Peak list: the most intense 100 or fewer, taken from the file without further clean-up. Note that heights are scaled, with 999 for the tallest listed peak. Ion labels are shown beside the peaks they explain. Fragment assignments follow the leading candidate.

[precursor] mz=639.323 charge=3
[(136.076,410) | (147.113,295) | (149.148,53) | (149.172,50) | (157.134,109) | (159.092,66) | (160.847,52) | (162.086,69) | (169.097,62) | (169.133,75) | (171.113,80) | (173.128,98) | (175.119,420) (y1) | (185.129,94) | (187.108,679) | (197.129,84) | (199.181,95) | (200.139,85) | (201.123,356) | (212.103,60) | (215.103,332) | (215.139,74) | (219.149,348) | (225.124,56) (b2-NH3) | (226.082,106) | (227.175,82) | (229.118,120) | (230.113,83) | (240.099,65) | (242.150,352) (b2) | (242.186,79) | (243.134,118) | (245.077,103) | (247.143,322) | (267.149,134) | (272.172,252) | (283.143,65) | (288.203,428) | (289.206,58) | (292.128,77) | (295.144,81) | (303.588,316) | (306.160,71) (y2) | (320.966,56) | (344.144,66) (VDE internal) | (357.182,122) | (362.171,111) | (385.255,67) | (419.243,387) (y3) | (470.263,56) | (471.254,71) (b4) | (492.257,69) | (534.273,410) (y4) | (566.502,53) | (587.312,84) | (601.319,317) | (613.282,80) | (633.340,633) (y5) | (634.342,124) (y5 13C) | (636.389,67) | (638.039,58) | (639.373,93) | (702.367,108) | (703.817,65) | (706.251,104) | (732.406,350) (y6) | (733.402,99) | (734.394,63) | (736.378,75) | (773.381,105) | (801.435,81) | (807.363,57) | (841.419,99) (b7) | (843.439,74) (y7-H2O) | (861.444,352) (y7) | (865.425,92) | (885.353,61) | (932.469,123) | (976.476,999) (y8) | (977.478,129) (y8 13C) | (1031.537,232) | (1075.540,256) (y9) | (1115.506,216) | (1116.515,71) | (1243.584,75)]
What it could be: {"LQQTQNQVDEVVDIMR": 0.90}
Monoisotopic mass: 1914.9469 Da | Bonds covered: 11 of 15 | Precursor neutral mass: 1914.947 Da | Residues the ladder does not order: L1-Q2, Q3-T4, Q5-Q7

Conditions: Organism: Homo sapiens. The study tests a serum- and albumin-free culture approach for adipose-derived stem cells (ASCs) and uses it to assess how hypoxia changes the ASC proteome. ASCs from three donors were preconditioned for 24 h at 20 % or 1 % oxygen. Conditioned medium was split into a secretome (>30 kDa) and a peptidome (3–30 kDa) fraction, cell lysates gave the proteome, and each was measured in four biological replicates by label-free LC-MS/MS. Conditions of this sample: strain: primary adipose-derived stem cells; medium: StemPro E8 serum- and albumin-free medium; time: 24 h preconditioning; method: nanoUPLC C18 reversed phase, Q Exactive Plus, positive mode, label-free. The protease used was trypsin. Fragmentation was carried out by HCD.